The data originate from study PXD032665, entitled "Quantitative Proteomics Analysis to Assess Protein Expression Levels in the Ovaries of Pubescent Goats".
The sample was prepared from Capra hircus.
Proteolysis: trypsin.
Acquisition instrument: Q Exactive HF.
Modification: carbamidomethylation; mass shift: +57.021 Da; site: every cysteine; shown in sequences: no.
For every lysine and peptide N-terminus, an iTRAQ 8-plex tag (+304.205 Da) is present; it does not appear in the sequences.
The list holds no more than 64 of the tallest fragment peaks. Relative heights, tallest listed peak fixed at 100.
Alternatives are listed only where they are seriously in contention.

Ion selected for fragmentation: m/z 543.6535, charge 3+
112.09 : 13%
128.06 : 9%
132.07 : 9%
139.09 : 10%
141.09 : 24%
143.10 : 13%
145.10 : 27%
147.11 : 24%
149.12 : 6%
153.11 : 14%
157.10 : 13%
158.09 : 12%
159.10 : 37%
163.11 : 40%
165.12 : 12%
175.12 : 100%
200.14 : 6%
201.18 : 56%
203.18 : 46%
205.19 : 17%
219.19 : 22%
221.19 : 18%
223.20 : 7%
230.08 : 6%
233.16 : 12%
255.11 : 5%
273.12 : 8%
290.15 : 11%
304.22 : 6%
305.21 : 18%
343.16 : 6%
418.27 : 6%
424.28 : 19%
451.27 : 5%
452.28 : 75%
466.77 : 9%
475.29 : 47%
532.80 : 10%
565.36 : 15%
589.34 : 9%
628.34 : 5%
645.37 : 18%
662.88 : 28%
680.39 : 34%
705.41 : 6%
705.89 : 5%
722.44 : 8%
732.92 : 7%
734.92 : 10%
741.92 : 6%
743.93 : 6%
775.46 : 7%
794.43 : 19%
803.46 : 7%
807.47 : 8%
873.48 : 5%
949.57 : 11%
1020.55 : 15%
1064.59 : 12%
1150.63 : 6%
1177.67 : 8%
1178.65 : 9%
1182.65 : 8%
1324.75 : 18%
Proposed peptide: FIDNLKDR (near certain)
Modified residues: only the fixed ones | Calculated monoisotopic mass: 1627.9507 Da | Mass error: -7.4 ppm | Cleavages seen: 7 of 7 | Order not shown by the fragments: none
Assignments:
175.12: y1+
290.15: y2+
722.44: y3+
418.27: y4++
949.57: y5+
475.29: y5++
1064.59: y6+
532.80: y6++
1177.67: y7+
589.34: y7++
452.28: b1+
565.36: b2+
680.39: b3+
794.43: b4+
158.09: y1-NH3+
273.12: y2-NH3+
705.41: y3-NH3+
466.77: y5-NH3++
424.28: a1+
343.16: internal-IDN
775.46: internal-DNLK
112.09: immonium R-NH3